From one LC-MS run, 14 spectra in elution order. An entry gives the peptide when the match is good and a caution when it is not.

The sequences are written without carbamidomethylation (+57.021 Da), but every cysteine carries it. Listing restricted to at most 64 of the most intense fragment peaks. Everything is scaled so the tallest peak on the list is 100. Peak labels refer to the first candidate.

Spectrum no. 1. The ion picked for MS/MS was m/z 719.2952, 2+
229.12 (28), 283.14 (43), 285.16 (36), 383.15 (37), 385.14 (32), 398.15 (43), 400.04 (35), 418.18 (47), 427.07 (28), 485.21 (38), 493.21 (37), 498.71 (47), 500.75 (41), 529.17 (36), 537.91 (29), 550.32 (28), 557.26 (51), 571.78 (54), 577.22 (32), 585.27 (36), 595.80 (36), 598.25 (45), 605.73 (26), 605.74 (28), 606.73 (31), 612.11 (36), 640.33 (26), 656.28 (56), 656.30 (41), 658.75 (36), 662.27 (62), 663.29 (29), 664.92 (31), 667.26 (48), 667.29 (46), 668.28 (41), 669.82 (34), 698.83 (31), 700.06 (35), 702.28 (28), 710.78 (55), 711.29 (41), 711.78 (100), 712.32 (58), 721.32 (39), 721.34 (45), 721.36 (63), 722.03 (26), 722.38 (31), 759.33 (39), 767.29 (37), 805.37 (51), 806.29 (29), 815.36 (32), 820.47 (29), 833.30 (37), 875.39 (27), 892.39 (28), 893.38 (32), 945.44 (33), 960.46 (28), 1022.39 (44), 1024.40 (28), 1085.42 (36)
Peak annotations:
y4: 493.21
y5 +Y: 656.28
y8 +NHD: 1022.39
y9++ +M: 577.22
y10++ +G: 605.74
y11++ +L: 662.27
b3 +NLG: 285.16
b6 +MNH: 667.29
y3-H2O: 418.18
b7-NH3++: 383.15
b10-H2O: 1085.42
precursor-NH3++: 710.78
Rank 1: NLGMNHDYGTCR
How sure: very strong, 99%
Share of listed intensity explained: 21%
Termini: one end was not made by the enzyme
Order not shown by the fragments: N5-H6, G9-R12

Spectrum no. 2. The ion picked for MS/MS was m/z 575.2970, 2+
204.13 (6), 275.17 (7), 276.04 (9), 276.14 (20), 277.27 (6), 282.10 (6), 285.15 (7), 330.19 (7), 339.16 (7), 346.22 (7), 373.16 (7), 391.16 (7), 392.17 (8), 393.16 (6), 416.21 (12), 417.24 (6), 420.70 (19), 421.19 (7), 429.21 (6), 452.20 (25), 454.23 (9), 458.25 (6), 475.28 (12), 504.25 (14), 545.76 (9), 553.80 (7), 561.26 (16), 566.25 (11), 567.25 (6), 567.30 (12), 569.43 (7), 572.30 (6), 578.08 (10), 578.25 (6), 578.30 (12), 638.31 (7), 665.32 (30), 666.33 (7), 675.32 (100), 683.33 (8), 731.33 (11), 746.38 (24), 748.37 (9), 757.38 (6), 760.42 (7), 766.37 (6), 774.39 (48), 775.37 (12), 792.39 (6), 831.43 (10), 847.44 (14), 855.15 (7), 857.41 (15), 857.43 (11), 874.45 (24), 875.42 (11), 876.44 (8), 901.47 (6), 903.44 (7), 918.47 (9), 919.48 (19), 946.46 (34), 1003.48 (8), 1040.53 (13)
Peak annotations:
y2 +GK: 204.13
y3 +A: 275.17
y5 +VT: 475.28
b5: 504.25
b6 +G: 561.26
b7 +N: 675.32
b8 +V: 774.39
b9 +T: 875.42
b10 +A: 946.46
b11 +G: 1003.48
y5-NH3: 458.25
y6-NH3: 572.30
b3-H2O: 276.14
b4-H2O: 373.16
b9-H2O: 857.43
b9-H2O++: 429.21
a8: 746.38
a9: 847.44
a10: 918.47
internal LGN: 285.15
Rank 1: HVGD(-h2o)LGNVTAGK
How sure: moderate, 70%
Next best: HVGDLGNVT(-h2o)AGK, very weak, 5%

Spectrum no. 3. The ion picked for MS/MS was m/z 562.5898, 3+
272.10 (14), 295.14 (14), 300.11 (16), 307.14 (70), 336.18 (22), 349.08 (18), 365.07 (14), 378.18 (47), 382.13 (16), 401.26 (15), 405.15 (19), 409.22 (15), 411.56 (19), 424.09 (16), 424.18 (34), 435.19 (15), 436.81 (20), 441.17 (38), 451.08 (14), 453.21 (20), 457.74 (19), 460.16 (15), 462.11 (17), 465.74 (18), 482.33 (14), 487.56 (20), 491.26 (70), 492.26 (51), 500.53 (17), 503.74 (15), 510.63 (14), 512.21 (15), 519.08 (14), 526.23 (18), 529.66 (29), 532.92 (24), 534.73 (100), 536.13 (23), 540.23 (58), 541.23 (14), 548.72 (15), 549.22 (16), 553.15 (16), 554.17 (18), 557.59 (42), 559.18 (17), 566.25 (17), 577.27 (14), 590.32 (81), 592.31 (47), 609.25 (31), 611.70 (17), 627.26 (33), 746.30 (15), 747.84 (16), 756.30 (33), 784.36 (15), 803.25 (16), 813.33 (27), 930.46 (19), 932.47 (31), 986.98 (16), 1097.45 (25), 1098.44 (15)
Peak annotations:
y2 +CK: 307.14
y3 +A: 378.18
y4 +L: 491.26
y5 +V: 590.32
y9: 930.46
y9++: 465.74
b4: 441.17
b5 +V: 540.23
b6 +S: 627.26
b7 +E: 756.30
b8 +G: 813.33
b11++ +ET(-h2o)A: 548.72
y14-NH3++: 747.84
b6-H2O: 609.25
internal SEHV: 453.21
b11++ M+1: 549.22
Rank 1: SSEHVSEGET(-h2o)AVLACK
How sure: weak, 55%
Next best: SSEHVSEGE(-h2o)TAVLACK, very weak, 30%

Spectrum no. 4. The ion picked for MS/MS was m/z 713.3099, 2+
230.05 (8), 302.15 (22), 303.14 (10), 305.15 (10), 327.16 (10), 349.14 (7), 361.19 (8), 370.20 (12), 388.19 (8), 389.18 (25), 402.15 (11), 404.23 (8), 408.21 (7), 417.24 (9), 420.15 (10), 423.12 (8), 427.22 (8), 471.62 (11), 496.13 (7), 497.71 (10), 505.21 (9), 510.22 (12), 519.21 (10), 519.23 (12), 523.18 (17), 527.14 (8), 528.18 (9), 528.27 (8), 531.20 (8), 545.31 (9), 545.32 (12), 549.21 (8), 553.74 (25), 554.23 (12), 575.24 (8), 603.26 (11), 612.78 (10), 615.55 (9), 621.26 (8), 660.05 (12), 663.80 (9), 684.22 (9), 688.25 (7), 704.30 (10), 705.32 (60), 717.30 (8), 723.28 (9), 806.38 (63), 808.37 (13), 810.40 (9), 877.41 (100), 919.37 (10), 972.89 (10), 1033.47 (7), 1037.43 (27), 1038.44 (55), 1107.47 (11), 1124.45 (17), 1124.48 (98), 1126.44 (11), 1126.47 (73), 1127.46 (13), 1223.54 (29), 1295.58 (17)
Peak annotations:
y3 +EIR: 417.24
y4 +Q: 545.31
y5 +C: 705.32
y6 +T: 806.38
y7 +A: 877.41
y8 +C: 1037.43
y8++: 519.23
y9 +S: 1124.48
y10 +V: 1223.54
b3 +MAV: 302.15
b4 +S: 389.18
b5 +C: 549.21
y4-NH3: 528.27
y8-H2O++: 510.22
y9-H2O++: 553.74
y9-NH3++: 554.23
y10-H2O++: 603.26
b5-H2O: 531.20
precursor-H2O++: 704.30
Rank 1: MAVSCATCQEIR
How sure: very strong, 99%
Share of listed intensity explained: 50%
Termini: one end was not made by the enzyme
Order not shown by the fragments: M1-A2, E10-R12

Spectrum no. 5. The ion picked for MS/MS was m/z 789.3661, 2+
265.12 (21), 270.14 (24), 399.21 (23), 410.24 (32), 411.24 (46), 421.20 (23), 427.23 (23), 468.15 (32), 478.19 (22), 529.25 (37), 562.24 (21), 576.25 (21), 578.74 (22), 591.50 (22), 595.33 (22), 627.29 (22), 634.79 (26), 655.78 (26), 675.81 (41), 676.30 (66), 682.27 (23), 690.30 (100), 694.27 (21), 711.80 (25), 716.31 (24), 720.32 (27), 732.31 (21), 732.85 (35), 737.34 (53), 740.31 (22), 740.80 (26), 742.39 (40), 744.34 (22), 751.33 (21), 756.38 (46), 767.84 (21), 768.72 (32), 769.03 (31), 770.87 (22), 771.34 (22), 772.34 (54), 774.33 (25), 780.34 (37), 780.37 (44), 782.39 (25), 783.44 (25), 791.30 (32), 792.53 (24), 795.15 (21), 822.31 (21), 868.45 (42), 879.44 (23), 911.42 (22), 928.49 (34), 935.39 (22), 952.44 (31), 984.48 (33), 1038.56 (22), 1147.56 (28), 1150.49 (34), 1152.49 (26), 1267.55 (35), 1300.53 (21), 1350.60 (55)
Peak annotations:
y5: 576.25
y6 +N: 690.30
y8 +YV: 952.44
y11 +VDT: 1267.55
y12 +T(-h2o): 1350.60
y12++: 675.81
b4: 410.24
y8-NH3: 935.39
y10-H2O: 1150.49
b7-NH3: 772.34
b9-H2O: 984.48
precursor-H2O++: 780.37
Rank 1: NLT(-h2o)VDTYVNENGEK
How sure: very weak, 20%
Next best: NLTVDT(-h2o)YVNENGEK, very weak, 10%; NLTVD(-h2o)TYVNENGEK, very weak, 10%

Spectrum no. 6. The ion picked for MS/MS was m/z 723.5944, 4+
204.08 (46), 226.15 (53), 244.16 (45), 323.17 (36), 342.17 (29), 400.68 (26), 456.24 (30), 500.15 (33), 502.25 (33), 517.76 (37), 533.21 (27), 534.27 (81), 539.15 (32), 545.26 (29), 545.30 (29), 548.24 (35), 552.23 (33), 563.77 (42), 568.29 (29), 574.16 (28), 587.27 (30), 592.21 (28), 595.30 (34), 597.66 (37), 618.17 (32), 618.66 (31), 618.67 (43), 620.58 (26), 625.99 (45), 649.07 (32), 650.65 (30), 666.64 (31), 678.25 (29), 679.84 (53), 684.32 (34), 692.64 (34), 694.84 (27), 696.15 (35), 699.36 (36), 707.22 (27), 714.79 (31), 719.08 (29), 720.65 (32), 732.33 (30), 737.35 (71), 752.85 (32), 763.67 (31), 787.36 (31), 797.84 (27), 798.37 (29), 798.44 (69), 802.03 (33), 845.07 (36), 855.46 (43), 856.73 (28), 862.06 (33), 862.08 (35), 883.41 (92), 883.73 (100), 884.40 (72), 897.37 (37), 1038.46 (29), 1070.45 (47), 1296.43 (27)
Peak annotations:
y9++: 545.26
y14++: 752.85
b6: 545.30
b9 +PGV: 798.44
b10 +G: 855.46
b12++ +PD: 534.27
b16++: 737.35
y2-H2O: 226.15
y20-NH3++: 1038.46
b4-H2O: 342.17
precursor-NH3++++: 719.08
Rank 1: KGSSGKPGVGPDGDFSSPGSGHYM(ox)LLDPK at M+1
How sure: weak, 60%

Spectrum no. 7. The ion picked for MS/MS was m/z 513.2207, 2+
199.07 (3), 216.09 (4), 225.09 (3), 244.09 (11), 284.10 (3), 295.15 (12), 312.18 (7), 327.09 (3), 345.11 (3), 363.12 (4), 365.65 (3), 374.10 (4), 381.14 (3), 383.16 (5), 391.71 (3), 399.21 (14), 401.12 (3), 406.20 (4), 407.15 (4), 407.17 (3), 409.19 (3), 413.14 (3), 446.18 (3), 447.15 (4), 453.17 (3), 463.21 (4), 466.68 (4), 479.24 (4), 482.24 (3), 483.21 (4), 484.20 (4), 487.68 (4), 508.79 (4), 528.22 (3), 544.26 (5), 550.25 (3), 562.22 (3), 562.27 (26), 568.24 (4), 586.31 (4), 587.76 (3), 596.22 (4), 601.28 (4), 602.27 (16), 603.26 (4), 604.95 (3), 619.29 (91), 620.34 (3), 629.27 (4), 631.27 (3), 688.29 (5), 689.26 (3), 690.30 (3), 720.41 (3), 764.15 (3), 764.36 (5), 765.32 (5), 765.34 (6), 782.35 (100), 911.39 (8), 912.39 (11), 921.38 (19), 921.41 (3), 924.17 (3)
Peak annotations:
y2 +HR: 312.18
y3 +S: 399.21
y4 +Y: 562.27
y5 +G: 619.29
y6 +Y: 782.35
y7 +E: 911.39
b2 +NE: 244.09
b3 +Y: 407.15
y2-NH3: 295.15
y4-H2O: 544.26
y5-H2O: 601.28
y5-NH3: 602.27
y6-NH3: 765.32
y6-NH3++: 383.16
b4-NH3: 447.15
a2: 216.09
internal SH: 225.09
Rank 1: NEYGYSHR
How sure: very strong, 99%
Share of listed intensity explained: 63%
Termini: one end was not made by the enzyme
Order not shown by the fragments: H7-R8

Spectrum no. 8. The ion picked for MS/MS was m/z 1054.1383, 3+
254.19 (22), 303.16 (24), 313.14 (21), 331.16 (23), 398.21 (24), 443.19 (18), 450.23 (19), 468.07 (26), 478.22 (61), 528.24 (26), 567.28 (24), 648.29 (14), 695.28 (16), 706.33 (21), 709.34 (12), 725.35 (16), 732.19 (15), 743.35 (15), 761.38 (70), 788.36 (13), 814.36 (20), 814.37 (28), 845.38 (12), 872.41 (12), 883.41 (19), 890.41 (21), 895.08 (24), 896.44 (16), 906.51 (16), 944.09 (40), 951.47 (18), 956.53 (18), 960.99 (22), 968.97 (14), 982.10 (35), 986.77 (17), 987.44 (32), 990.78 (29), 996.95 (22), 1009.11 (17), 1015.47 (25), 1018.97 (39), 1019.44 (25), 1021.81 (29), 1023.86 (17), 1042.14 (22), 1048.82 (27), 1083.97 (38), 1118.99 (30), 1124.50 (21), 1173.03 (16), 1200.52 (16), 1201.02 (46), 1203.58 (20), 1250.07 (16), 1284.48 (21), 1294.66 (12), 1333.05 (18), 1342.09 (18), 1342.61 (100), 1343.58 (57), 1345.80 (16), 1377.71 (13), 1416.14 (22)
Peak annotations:
y20++: 1018.97
y22++ +AE: 1118.99
y23++ +Y: 1200.52
y24++ +V: 1250.07
y26++ +PS: 1342.09
y27+++ +F: 944.09
b3 +TTQ: 331.16
b4 +F: 478.22
b7 +PSV: 761.38
b10 +YAE: 1124.50
b3-H2O: 313.14
b7-H2O: 743.35
b11-H2O: 1203.58
a3: 303.16
a4: 450.23
y23++ M+1: 1201.02
Rank 1: TTQFPSVYAEPGAEQTEAVGDSSS(ph)KPATPK
How sure: very weak, 15%
Next best: TTQFPSVYAEPGAEQT(ph)EAVGDSSSKPATPK, very weak, 10%; TTQFPSVYAEPGAEQTEAVGDSSSKPAT(ph)PK, very weak, 10%; TTQFPSVYAEPGAEQTEAVGDSS(ph)SKPATPK, very weak, 10%

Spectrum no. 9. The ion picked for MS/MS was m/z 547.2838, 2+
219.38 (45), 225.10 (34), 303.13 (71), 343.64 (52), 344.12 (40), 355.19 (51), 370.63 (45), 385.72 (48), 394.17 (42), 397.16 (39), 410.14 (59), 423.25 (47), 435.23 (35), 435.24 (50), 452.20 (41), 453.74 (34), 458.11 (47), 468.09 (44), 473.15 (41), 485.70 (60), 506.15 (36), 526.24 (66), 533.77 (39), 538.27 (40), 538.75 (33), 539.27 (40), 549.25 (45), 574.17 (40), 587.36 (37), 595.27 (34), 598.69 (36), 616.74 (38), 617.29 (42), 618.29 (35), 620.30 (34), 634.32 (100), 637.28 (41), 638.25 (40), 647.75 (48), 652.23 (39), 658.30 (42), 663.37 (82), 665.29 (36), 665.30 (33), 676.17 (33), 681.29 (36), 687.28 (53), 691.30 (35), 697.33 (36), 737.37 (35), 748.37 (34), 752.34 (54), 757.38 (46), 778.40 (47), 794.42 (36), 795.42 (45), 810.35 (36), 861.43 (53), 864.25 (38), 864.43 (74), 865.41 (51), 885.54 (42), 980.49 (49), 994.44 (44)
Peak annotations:
y6: 663.37
y7 +M: 794.42
y9 +AD: 980.49
b7: 778.40
b8 +S: 865.41
y4-H2O: 435.23
Rank 1: IADMPLHSPL
How sure: moderate, 70%

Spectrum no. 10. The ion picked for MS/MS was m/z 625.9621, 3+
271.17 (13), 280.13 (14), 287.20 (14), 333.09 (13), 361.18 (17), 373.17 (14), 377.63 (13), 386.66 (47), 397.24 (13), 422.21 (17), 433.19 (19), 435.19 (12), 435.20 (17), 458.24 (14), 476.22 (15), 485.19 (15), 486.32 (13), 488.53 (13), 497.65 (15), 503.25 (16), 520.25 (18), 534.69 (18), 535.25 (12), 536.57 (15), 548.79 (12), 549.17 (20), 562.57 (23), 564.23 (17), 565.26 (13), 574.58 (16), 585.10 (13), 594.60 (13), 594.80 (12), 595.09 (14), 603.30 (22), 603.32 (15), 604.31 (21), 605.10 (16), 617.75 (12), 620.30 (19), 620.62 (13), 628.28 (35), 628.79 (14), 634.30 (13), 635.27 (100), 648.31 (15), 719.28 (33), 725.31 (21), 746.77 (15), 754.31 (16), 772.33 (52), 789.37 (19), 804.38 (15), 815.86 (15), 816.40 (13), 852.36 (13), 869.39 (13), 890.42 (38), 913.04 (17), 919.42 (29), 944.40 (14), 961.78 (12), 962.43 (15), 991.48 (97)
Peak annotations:
y3 +DAR: 361.18
y5 +LE: 603.32
y6 +W: 789.37
y7 +T: 890.42
y8 +T: 991.48
b3 +RDT: 373.17
b4 +F: 520.25
b5 +N(deam): 635.27
b6 +H: 772.33
b6++: 386.66
b13++: 815.86
b6-H2O: 754.31
b9-H2O++: 535.25
b10-H2O++: 628.28
b10-NH3++: 628.79
precursor-NH3+++: 620.30
Rank 1: RDTFN(deam)HLTTWLEDAR
How sure: very strong, 98%
Share of listed intensity explained: 41%
Order not shown by the fragments: R1-T3, L11-E12, A14-R15

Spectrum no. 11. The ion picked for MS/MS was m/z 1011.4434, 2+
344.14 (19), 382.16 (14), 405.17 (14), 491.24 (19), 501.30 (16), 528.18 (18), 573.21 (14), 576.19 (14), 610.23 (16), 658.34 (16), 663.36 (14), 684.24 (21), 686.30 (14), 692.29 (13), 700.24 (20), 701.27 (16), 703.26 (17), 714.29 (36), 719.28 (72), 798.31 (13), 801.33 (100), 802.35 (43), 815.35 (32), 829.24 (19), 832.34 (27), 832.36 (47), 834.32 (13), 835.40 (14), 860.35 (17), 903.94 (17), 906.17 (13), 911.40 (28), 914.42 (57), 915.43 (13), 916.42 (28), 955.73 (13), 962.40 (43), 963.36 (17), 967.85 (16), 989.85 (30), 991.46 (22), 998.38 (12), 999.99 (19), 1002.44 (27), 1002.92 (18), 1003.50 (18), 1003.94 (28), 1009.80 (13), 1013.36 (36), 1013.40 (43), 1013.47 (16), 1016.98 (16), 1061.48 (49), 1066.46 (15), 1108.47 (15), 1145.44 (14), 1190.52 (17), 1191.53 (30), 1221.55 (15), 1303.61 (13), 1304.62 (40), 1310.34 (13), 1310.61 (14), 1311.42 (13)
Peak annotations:
y6: 714.29
y7 +S: 801.33
y8 +I: 914.42
y9 +F: 1061.48
y10 +E: 1190.52
y11 +I: 1303.61
b7: 719.28
b8 +I: 832.36
b10 +EF: 1108.47
b11 +I: 1221.55
b6-NH3: 573.21
b7-H2O: 701.27
b8-NH3: 815.35
precursor-H2O++: 1002.44
precursor-NH3++: 1002.92
Rank 1: TTNTDGEIEFISSMEGYK
How sure: strong, 90%
Share of listed intensity explained: 35%
Termini: one end was not made by the enzyme
Order not shown by the fragments: T1-E7, S13-K18

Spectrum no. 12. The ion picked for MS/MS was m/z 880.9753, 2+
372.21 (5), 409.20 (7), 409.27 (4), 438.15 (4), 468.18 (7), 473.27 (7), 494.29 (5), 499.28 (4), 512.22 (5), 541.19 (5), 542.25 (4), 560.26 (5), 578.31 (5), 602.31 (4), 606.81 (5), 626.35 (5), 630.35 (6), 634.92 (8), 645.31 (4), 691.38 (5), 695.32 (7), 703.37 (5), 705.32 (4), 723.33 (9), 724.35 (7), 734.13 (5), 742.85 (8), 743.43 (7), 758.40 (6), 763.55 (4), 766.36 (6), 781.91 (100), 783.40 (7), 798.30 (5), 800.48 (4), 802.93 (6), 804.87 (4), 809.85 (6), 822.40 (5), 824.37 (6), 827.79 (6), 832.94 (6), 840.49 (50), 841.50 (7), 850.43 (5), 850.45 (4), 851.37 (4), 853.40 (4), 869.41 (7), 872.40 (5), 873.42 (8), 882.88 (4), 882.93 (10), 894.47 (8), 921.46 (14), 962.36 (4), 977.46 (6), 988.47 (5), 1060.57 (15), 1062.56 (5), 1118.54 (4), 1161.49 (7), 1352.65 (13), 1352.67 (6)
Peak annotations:
y6: 630.35
y7 +L: 743.43
y8 +P: 840.49
y10 +GY: 1060.57
y12 +YE: 1352.67
y14++ +PI: 781.91
b7: 758.40
b8 +Y: 921.46
internal VPIY: 473.27
internal PIYEGY: 723.33
Rank 1: VVPIYEGYPLPSITGR
How sure: strong, 90%
Share of listed intensity explained: 42%
Termini: one end was not made by the enzyme
Order not shown by the fragments: P3-I4, Y5-E6, P11-R16

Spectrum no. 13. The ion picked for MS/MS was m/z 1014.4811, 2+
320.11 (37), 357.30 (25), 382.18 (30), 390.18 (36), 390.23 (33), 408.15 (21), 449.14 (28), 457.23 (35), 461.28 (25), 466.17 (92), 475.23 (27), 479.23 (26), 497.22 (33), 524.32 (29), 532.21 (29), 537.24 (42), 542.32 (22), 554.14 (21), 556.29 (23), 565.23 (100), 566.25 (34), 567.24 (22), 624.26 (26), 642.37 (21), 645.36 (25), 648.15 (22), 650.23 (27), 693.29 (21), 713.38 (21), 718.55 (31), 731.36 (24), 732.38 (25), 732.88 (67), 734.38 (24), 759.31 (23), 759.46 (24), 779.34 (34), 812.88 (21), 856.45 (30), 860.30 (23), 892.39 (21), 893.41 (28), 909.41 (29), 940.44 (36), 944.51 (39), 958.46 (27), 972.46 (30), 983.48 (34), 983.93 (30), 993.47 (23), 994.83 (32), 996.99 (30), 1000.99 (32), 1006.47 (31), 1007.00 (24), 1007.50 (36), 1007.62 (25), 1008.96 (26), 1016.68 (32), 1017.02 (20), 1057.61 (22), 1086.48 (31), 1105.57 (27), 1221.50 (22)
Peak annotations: -
Rank 1: no confident match

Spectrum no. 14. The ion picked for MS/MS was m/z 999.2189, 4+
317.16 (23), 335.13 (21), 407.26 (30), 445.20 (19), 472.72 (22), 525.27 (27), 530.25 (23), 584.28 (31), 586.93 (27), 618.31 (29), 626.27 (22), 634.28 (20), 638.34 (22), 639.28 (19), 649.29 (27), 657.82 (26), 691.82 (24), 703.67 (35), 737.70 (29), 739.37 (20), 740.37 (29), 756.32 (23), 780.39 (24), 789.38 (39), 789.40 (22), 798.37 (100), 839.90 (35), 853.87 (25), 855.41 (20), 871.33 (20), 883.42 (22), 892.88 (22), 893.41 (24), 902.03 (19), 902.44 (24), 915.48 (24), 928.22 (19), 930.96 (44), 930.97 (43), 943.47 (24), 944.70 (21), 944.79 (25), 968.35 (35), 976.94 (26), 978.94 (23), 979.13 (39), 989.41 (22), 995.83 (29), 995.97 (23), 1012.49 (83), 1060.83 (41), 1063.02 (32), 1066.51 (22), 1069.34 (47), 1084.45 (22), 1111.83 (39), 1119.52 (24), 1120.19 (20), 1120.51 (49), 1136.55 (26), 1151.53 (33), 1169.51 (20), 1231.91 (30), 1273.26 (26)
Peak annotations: -
Rank 1: no reliable match

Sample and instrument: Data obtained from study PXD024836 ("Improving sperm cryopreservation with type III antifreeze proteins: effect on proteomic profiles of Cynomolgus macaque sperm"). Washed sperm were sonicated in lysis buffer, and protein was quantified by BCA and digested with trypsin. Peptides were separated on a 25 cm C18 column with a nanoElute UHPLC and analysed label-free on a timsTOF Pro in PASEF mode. The sample: organism: Macaca fascicularis; material: sperm. Digestion: trypsin. Acquired on timsTOF Pro.